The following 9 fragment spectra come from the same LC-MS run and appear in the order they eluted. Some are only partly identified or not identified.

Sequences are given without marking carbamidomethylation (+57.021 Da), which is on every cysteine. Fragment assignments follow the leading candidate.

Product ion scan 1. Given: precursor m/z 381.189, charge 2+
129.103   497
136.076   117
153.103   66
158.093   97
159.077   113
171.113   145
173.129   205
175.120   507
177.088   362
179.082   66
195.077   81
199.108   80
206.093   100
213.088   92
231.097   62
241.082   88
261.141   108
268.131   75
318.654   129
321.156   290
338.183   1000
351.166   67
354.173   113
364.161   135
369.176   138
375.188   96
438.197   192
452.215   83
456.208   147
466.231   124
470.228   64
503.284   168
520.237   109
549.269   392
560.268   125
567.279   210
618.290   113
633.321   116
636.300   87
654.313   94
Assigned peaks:
177.088,y2
375.188,y4
503.284,y5
159.077,y2-H2O
241.082,b2-H2O
369.176,b3-H2O
466.231,b4-H2O
567.279,b5-H2O
654.313,b6-H2O
231.097,a2
Assignment: EEKPTSA
Confidence in the match: 95%

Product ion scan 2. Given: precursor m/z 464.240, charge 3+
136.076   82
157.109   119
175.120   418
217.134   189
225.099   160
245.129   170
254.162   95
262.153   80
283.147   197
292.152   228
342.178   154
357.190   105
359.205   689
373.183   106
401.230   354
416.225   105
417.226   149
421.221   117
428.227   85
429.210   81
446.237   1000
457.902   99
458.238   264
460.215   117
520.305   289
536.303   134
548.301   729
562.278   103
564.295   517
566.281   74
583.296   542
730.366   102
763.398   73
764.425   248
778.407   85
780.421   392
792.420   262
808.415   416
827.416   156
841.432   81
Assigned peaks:
175.120,y1
262.153,y2
359.205,y3
446.237,y4
583.296,y5
292.152,y5 2+
730.366,y6
827.416,y7
417.226,b3
564.295,b4
808.415,b6
157.109,y1-H2O
342.178,y3-NH3
428.227,y4-H2O
429.210,y4-NH3
283.147,y5-H2O 2+
536.303,a4
780.421,a6
458.238,p-H2O 3+
217.134,internal-FP-CO
225.099,internal-HS
245.129,internal-FP
Assignment: RP[+15.9949]FFPFHSPSR
Confidence in the match: 50%
Runners-up: RPFFP[+15.9949]FHSPSR (prob. 10%)
The doubt is over which residue is modified.

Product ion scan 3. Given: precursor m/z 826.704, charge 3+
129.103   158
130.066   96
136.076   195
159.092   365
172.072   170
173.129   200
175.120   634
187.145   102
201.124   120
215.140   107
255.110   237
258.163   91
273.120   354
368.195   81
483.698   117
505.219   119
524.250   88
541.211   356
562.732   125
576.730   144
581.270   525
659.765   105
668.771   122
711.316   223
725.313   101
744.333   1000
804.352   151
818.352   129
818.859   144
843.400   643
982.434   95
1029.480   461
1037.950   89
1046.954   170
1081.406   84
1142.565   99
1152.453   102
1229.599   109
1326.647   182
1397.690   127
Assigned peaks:
175.120,y1
524.250,y4
581.270,y5
744.333,y6
843.400,y7
1029.480,y8
1142.565,y9
1229.599,y10
1326.647,y11
1397.690,y12
982.434,y17 2+
1046.954,y18 2+
172.072,b2
273.120,b3
1081.406,b10
1152.453,b11
1037.950,y18-H2O 2+
255.110,b3-H2O
368.195,b4-H2O
173.129,internal-SL-CO
187.145,internal-TI-CO
201.124,internal-SL
215.140,internal-TI
136.076,imm Y
159.092,imm W
Assignment: GNTIEIQGDDAPSLWVYGFSDR, carrying a calcium ion in place of two protons (+37.947 Da) at an undetermined site
Confidence in the match: 90%

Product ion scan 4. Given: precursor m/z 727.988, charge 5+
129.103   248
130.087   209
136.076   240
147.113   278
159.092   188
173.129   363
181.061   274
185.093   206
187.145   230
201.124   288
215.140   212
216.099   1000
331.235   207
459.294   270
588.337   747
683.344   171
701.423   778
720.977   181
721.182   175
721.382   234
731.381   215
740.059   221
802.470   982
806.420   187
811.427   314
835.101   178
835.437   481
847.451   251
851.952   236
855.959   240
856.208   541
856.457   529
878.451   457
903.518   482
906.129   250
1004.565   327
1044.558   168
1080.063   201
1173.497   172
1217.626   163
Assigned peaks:
147.113,y1
331.235,y3
459.294,y4
588.337,y5
701.423,y6
802.470,y7
903.518,y8
1004.565,y9
216.099,b2
683.344,b12 2+
811.427,b21 3+
835.101,b22 3+
129.103,y1-H2O
130.087,y1-NH3
173.129,internal-LS-CO
187.145,internal-TL-CO
201.124,internal-LS
215.140,internal-TL
835.437,b22 3+ 13C
Assignment: SQLEEGREVLSHLQAQ[+0.9840]RVELQAQTTTLEQAIK via the M+1 peak
Confidence in the match: 25%
Runners-up: SQLEEGREVLSHLQAQRVELQAQ[+0.9840]TTTLEQAIK via the M+1 peak (prob. 25%); SQLEEGREVLSHLQAQ[+0.9840]RVELQ[+0.9840]AQTTTLEQAIK (prob. 5%); SQLEEGREVLSHLQ[+0.9840]AQRVELQ[+0.9840]AQTTTLEQAIK (prob. 5%)

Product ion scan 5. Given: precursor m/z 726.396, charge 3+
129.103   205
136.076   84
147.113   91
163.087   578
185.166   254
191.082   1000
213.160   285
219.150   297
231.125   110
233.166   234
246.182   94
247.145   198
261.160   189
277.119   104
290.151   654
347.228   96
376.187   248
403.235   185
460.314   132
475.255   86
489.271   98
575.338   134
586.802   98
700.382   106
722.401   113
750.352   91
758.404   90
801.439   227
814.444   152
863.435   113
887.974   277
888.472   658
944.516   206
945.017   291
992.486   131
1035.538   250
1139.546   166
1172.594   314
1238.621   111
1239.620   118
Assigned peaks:
147.113,y1
246.182,y2
347.228,y3
460.314,y4
575.338,y5
801.439,y7
888.472,y8
1035.538,y9
1172.594,y10
586.802,y10 2+
700.382,y12 2+
814.444,y14 2+
887.974,y15 2+
944.516,y16 2+
191.082,b1
290.151,b2
403.235,b3
129.103,y1-H2O
163.087,a1
185.166,internal-VI-CO
213.160,internal-VI
233.166,internal-IF-CO
261.160,internal-IF
376.187,internal-FLD
475.255,internal-FLDV
489.271,internal-IFLD
945.017,y16 2+ 13C
Assignment: [+43.0058]-FVIFLDVKHFSPEDLTVK
Confidence in the match: 90%

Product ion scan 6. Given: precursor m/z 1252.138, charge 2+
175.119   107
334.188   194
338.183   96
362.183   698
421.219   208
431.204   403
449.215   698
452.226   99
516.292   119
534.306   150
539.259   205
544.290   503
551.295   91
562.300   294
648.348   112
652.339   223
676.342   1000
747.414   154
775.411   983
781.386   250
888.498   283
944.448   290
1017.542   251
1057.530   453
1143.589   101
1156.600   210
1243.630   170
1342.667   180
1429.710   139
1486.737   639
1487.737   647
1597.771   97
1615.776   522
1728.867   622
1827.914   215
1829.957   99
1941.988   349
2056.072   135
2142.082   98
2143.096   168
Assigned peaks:
175.119,y1
1486.737,y14
1615.776,y15
1728.867,y16
1827.914,y17
676.342,b7
775.411,b8
888.498,b9
1017.542,b10
1597.771,y15-H2O
1243.630,p-NH3 2+
1487.737,y14 13C
Assignment: ELGFGATVIEN[+0.9840]ADEGDGVLELVVR
Confidence in the match: 45%

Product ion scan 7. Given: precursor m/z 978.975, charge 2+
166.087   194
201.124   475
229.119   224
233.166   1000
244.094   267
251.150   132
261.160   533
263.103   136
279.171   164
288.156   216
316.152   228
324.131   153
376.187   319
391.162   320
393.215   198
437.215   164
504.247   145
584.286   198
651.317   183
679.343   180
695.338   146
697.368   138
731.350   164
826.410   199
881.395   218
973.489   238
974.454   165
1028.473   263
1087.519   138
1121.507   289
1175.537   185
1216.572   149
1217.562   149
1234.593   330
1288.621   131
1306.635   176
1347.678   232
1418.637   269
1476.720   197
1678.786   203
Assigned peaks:
166.087,y1
279.171,y2
1306.635,y11
261.160,b2
376.187,b3
504.247,b4
651.317,b5
1121.507,b9
1234.593,b10
1347.678,b11
1476.720,b12
1678.786,b14
1288.621,y11-H2O
1216.572,b10-H2O
1217.562,b10-NH3
233.166,a2
201.124,internal-DL-CO
229.119,internal-DL
244.094,internal-DQ
251.150,internal-HL
263.103,internal-FD
316.152,internal-SDL
324.131,internal-GEH
391.162,internal-FDQ
437.215,internal-GEHL
Assignment: LFDQFFGEHLLESDLF
Confidence in the match: 99%

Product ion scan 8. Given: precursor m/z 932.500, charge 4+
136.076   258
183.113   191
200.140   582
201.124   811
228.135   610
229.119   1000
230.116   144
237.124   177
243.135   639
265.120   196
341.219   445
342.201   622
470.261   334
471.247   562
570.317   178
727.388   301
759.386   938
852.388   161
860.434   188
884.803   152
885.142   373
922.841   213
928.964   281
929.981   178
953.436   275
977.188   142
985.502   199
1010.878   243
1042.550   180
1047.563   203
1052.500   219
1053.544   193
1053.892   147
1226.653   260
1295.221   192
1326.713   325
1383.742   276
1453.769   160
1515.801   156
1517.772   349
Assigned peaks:
852.388,y7
953.436,y8
1052.500,y9
1517.772,y14
759.386,y14 2+
860.434,y16 2+
928.964,y17 2+
985.502,y18 2+
1226.653,y22 2+
1326.713,y24 2+
884.803,y24 3+
229.119,b2
342.201,b3
471.247,b4
570.317,b5
1453.769,y14-CH4SO
727.388,y14-CH4SO 2+
201.124,a2
200.140,internal-VQ-CO
228.135,internal-VQ
230.116,internal-QT
237.124,internal-TY-CO
243.135,internal-LE
265.120,internal-TY
470.261,internal-LEVQ
136.076,imm Y
885.142,y24 3+ 13C
Assignment: N[+0.9840]LLEVQTYISILQQIIHTTPPASIVTSGM[+15.9949]REEK
Confidence in the match: 60%
Runners-up: NLLEVQ[+0.9840]TYISILQQIIHTTPPASIVTSGM[+15.9949]REEK (prob. 5%); NLLEVQTYISILQQIIHTTPPASIVTSGM[+15.9949]REEK via the M+1 peak (prob. 5%)

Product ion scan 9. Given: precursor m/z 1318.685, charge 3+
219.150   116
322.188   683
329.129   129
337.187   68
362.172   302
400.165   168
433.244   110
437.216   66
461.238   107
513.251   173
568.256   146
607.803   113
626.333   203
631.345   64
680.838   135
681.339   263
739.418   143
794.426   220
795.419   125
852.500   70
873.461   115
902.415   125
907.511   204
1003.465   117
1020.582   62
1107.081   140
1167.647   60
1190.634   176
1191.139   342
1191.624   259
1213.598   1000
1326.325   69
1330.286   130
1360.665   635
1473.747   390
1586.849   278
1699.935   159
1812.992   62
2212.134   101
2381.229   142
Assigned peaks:
322.188,y2
437.216,y3
902.415,y7
1003.465,y8
1213.598,y10
1360.665,y11
680.838,y11 2+
1473.747,y12
1586.849,y13
1699.935,y14
1812.992,y15
2212.134,y19
1190.634,y21 2+
362.172,b3
461.238,b4
631.345,b6
873.461,b8
219.150,a2
433.244,a4
329.129,internal-PAC
337.187,internal-PAPA
400.165,internal-APAC
513.251,internal-PACAL
568.256,internal-PAPACA
626.333,internal-PACALL
1191.139,y21 2+ 13C
Assignment: FVDVLGLEEESLGSVPAPACALLLLFPLTAQHEN[+0.9840]FR
Confidence in the match: 90%

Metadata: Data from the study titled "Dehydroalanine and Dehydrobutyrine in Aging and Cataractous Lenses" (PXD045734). The sample derives from Homo sapiens. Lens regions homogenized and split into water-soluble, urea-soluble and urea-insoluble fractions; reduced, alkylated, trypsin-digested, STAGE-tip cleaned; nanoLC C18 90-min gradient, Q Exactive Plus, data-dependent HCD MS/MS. The sample: material: lens fiber cells; extract: urea-insoluble fraction; lens region: outer nucleus. Enzyme used for proteolysis: trypsin. The peptide ions were fragmented by HCD.